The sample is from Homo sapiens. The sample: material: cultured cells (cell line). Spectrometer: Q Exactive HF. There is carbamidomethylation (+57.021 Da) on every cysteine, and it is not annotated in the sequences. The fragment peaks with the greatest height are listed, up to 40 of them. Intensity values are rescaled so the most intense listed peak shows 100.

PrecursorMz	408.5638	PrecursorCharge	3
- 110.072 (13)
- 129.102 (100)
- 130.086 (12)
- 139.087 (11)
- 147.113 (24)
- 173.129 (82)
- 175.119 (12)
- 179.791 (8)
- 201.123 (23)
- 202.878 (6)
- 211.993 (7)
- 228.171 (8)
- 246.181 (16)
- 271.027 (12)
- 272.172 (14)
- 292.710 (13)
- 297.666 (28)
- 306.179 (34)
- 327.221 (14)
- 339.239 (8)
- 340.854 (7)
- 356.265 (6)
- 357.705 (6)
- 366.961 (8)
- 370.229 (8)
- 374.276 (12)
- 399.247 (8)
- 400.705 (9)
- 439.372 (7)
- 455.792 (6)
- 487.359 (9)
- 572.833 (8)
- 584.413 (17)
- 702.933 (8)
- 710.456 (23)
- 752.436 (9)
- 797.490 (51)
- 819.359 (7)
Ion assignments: {"y1-H2O": 129.102, "y8-H3PO4": 797.490, "y1": 147.113, "y7-H3PO4": 710.456, "y5": 584.413, "y2": 246.181, "y6-H3PO4^2": 327.221, "y5^2": 292.710, "y3": 374.276, "y1-NH3": 130.086, "y4": 487.359, "b8-H3PO4": 752.436, "internal PLK": 339.239, "y8-H3PO4^2": 399.247, "y2-H2O": 228.171, "y3-H2O": 356.265, "y9-H3PO4^2": 455.792}
Assignment: KSLSGS(+79.97)PLKVK
Chance of being right: 95%
Also possible: none
Modified residues: phosphorylation on S6
Theoretical neutral mass: 1222.6686 Da
Explained intensity: 52%
Neutral mass: 1222.670 Da
Stretches of unproven order: K1-S6